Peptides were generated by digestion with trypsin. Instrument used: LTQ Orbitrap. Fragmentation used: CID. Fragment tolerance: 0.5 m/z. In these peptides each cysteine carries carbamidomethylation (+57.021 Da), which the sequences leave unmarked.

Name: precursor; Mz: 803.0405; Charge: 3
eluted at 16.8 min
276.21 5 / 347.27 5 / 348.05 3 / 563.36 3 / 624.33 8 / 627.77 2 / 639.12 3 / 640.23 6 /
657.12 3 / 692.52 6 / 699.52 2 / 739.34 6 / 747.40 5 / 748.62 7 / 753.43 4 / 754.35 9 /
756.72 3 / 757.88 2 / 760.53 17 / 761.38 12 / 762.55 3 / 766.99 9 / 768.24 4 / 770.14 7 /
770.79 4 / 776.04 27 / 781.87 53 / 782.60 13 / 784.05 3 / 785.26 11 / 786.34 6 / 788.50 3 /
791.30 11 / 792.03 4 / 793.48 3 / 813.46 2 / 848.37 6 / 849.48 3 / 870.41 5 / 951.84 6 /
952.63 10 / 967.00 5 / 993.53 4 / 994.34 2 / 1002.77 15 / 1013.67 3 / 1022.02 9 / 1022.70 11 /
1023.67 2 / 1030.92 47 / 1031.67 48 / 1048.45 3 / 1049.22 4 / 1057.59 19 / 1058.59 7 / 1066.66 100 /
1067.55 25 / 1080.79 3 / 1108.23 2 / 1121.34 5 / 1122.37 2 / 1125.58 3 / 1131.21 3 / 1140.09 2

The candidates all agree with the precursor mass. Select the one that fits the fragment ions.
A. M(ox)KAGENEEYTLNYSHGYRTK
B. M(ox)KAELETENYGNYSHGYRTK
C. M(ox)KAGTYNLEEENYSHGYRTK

The answer is C, M(ox)KAGTYNLEEENYSHGYRTK.

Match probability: 99%
Fragment annotation:
1066.66  y18^2+
1030.92  y17^2+
1057.59  y18-H2O^2+
1002.77  y16^2+ or b17^2+
761.38  y6
1022.02  y17-H2O^2+
624.33  y5
848.37  y7
692.52  y11^2+
347.27  b3
870.41  y14^2+
276.21  b2
762.55  y6 M+1
1125.58  y9
849.48  y7 M+1
813.46  y13^2+
627.77  y10^2+